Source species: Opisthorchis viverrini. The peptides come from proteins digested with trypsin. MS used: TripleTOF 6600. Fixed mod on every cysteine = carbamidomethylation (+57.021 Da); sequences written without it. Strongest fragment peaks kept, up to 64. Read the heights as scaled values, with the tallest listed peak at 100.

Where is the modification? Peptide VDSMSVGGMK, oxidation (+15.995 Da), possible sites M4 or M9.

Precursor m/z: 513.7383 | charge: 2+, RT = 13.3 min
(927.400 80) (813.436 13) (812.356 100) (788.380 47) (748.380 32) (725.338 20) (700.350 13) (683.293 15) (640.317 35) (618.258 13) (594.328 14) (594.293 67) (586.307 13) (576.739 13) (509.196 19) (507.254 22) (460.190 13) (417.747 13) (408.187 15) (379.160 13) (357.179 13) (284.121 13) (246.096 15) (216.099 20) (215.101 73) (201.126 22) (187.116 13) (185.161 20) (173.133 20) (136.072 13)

Site = M9; peptide = VDSMSVGGM[+15.9949]K. The evidence from y4 at 408.187, y5 at 507.254 and y6 at 594.293 fits M9 and not M4.

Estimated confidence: highly likely, 90%
Fragment assignments: b2 215.101, b3-H2O 284.121, y4 408.187, y5 507.254, y6 594.293, y7 725.338, y8 812.356, y9 927.400